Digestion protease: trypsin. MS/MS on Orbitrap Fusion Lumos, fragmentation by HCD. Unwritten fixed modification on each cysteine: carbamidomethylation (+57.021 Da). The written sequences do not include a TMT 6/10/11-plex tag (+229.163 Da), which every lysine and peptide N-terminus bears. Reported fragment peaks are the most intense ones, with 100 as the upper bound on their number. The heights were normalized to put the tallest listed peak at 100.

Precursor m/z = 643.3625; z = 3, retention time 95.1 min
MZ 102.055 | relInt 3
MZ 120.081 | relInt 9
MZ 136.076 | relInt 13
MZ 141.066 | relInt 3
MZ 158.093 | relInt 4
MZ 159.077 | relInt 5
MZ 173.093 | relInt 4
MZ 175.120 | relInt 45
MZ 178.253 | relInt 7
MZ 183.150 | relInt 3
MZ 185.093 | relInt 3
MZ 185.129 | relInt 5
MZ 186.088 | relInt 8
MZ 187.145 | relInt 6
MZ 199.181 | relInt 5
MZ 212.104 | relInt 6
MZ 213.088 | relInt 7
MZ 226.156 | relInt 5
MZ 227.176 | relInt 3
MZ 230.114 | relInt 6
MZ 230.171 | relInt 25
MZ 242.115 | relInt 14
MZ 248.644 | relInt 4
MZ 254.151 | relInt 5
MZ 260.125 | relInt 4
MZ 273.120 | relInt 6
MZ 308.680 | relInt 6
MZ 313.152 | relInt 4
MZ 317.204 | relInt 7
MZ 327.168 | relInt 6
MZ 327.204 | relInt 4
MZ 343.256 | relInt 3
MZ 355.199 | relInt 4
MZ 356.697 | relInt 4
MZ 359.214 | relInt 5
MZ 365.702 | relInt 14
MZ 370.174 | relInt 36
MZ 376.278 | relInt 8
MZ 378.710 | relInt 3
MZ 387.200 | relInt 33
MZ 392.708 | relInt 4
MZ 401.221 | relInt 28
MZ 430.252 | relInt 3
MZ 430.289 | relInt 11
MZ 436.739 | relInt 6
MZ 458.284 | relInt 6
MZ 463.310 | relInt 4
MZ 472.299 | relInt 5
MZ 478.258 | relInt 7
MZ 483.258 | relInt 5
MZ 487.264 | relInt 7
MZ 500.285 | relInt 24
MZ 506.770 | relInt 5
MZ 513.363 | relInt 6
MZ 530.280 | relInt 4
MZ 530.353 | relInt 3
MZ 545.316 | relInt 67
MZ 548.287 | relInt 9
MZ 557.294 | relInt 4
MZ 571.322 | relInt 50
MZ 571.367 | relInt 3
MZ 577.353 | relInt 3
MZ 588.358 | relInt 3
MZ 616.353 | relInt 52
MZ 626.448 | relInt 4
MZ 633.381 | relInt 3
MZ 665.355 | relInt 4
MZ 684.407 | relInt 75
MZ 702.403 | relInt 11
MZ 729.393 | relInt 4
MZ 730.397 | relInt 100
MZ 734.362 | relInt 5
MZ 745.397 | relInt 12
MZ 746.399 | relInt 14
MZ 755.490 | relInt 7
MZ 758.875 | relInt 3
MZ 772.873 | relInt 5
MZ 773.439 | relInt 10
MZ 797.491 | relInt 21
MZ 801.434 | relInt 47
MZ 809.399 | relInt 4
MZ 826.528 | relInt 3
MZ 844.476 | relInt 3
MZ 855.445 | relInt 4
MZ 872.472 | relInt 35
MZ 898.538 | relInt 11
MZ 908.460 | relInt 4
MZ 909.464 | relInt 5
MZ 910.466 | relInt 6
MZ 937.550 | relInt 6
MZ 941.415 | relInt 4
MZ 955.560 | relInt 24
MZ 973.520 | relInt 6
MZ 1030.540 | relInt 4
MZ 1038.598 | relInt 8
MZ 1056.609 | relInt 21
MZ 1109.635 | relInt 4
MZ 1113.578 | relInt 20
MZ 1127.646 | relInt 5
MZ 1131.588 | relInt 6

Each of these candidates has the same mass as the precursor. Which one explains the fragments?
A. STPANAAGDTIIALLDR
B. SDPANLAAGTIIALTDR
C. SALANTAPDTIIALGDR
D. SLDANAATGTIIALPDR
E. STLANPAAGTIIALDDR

Answer: D
A count of matched b and y ions gives 2 for A, 2 for B, 5 for C, 20 for D and 4 for E.

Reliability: firm, 99%
Annotated peaks: int. TG-18 (141.066); y1-17 (158.093); int. TG (159.077); int. AT (173.093); y1 (175.120); int. PD-28 (185.093); int. IA (185.129); int. AN (186.088); int. II-28 (199.181); int. ATG-18 (212.104); int. PD (213.088); int. II (227.176); int. ATG (230.114); whole tag (230.171); int. TGT-18 (242.115); int. TGT (260.125); y2-17 (273.120); b1 (317.204); y3-17 (370.174); y3 (387.200); b2 (430.289); y4-17 (483.258); y4 (500.285); b3 (545.316); y5 (571.322); a4 (588.358); b4 (616.353); y6 (684.407); a5 (702.403); b5 (730.397); a6 (773.439); y7 (797.491); b6 (801.434); a7 (844.476); b7-17 (855.445); b7 (872.472); y8 (898.538); y9-18 (937.550); y9 (955.560); b8 (973.520); b9 (1030.540); y10-18 (1038.598); y10 (1056.609); y11-18 (1109.635); b10-18 (1113.578); y11 (1127.646); b10 (1131.588)